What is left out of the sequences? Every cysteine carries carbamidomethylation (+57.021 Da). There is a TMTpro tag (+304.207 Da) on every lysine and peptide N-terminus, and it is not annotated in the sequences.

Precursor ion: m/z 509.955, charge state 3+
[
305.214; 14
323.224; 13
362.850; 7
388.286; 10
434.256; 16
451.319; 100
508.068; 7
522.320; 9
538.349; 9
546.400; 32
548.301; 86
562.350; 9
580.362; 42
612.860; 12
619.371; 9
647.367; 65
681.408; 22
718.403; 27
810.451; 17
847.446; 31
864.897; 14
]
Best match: ENVAETEK (very high)
Monoisotopic mass: 1526.8437 Da
Intensity explained: 79%
Bonds covered: 7 of 7
From protein: Protein MGARP (MGARP, Q8TDB4)
Position in protein: 97-104
Species: Homo sapiens
Residues whose order the peaks leave open: none
Fragment ions:
451.32 y1
548.30 b2
647.37 b3
580.36 y2
847.45 b5
718.40 b4
681.41 y3
810.45 y4
434.26 b1
305.21 intact tag
619.37 a3
562.35 y2-H2O

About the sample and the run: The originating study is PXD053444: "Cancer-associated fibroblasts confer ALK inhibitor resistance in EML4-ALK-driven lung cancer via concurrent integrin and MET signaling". The analysed material came from Homo sapiens. Experimental condition: run type: fraction series; extract: whole proteome (no phospho-enrichment); tmt channels: vehicle (DMSO) or ALK inhibitor (AL1), monoculture or coculture with fibroblasts, 4 replicates each; fraction: 05. The peptides come from proteins digested with trypsin. Measurements were performed with Q Exactive as the instrument.